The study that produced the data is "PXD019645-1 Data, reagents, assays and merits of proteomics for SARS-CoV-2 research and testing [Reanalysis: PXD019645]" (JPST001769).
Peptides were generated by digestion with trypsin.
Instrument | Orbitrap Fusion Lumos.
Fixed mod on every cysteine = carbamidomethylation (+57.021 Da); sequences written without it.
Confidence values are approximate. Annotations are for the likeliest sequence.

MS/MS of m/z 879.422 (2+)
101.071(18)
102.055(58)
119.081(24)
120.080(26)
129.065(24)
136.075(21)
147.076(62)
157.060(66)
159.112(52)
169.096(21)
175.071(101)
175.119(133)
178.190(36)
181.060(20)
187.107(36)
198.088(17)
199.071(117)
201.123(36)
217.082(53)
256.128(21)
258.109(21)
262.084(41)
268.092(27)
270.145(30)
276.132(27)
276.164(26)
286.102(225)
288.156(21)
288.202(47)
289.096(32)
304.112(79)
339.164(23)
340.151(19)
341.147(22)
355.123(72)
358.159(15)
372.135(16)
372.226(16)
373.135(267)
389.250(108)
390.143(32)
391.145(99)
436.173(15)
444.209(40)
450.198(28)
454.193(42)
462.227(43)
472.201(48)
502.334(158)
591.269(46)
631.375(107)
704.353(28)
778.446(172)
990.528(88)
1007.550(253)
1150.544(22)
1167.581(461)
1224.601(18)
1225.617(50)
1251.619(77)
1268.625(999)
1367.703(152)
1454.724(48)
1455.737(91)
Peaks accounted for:
mz,ion
1268.625,y10
1167.581,y9
373.135,b4-H2O
1007.550,y8
286.102,b3-H2O
778.446,y6
502.334,y4
1367.703,y11
175.119,y1
199.071,SE-H2O internal
389.250,y3
631.375,y5
175.071,b2
391.145,b4
990.528,y8-NH3
304.112,b3
157.060,b2-H2O
147.076,a2
102.055,immonium E
217.082,SE internal
159.112,SV-CO internal
472.201,b5-H2O
1454.724,y12
288.202,y2
262.084,TC internal
201.123,VT internal
187.107,SV internal
390.143,TCQ internal
289.096,CQ internal
270.145,SVT-H2O internal
120.080,immonium F
1150.544,y9-NH3
169.096,SV-H2O internal
288.156,SVT internal
101.071,immonium Q
372.135,TCQ-H2O internal
372.226,y3-NH3
Potential peptides:
  SSESVTCQTFELTLR (99%)
PTMs: only the fixed ones; Formula: C73H120N20O28S; Theoretical neutral mass: 1756.8302 Da; Matched intensity: 83%; Measured neutral mass: 1756.829 Da; Order not fixed by the main ion series: Q8-T9